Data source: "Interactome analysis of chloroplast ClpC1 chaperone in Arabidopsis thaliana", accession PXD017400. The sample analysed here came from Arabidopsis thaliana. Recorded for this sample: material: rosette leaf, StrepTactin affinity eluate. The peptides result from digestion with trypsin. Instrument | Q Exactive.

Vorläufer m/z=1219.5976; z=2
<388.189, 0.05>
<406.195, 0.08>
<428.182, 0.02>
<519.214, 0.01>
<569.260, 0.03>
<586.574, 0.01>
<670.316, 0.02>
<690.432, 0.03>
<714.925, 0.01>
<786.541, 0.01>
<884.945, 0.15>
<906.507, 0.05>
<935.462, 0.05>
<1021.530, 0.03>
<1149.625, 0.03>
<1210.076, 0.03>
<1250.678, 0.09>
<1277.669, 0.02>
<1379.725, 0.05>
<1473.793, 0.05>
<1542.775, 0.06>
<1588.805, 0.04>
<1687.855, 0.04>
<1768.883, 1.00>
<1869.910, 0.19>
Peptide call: (fo)-LTYYTPEYETKDTDILAAFR
Conf.: likely, 65%
Not ruled out: LT(fo)YYTPEYETKDTDILAAFR (unlikely, 20%)
Same sequence; the site is what is uncertain.
Fragment matches, assuming the first: b(3)-H2O (388.19), b(3) (406.20), int(TYY) (428.18), b(4) (569.26), b(5) (670.32), y(6) (690.43), y(15)++ (884.95), y(8) (906.51), y(16)++ (935.46), y(9) (1021.53), y(10) (1149.63), y(11) (1250.68), y(12) (1379.73), y(13) (1542.78), y(15) (1768.88), y(16) (1869.91)